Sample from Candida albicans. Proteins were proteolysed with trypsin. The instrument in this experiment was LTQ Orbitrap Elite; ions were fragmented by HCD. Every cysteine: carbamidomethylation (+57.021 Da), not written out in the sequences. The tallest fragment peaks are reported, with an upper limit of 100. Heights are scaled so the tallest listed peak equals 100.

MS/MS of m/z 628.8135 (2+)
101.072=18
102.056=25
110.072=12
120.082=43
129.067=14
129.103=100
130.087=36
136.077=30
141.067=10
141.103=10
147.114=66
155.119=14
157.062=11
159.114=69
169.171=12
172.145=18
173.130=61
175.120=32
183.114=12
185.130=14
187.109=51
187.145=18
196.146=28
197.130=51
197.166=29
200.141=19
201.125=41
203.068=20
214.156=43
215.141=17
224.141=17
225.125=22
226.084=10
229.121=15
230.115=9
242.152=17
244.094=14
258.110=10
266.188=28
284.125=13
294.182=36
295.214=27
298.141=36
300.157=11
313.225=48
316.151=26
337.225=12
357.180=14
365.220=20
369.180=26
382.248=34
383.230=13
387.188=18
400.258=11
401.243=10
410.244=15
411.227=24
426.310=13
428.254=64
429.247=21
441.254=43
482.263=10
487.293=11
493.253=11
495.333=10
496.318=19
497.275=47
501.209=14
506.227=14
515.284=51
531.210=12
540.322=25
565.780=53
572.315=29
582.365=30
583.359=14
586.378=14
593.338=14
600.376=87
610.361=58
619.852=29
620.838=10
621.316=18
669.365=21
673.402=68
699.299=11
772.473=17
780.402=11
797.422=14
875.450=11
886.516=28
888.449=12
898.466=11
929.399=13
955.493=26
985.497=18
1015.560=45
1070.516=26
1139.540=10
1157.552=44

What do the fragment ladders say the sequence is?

Taking the precursor at m/z 628.8135 with its charge of 2+, we get a neutral mass of 1255.612 Da.

y-ion series, C-terminus onward, starting at 19.018 (water plus a proton):
y1 147.114: +128.096 = K
y2 294.182: +147.068 = F
y3 441.254: +147.072 = F
y4 540.322: +99.068 = V
y5 669.365: +129.043 = E
y6 797.422: +128.057 = Q
y7 898.466: +101.044 = T
y8 955.493: +57.027 = G
y9 1070.516: +115.023 = D
y10 1157.552: +87.036 = S
Spacing between the final y ion and MH+: 99.07 = V

Spectrum assigned to VSDGTQEVFFK (calc. 1255.608 Da).

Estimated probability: 99%
Assignments:
y1	147.11
y2	294.18
y3	441.25
y4	540.32
y5	669.37
y6	797.42
y7	898.47
y8	955.49
y9	1070.52
y10	1157.55
b2	187.11
y1-18	129.10
y1-17	130.09
y6-17	780.40
y10-18	1139.54
b3-18	284.13
b7-18	699.30
a2	159.11
int QEV	357.18
Q immonium	101.07
E immonium	102.06
F immonium	120.08
Probable co-eluting peptide: QLENVSANIIR/2 at m/z 628.85, with y1 175.12, b2 242.15, y6 673.40, y7 772.47, y8 886.52, y9 1015.56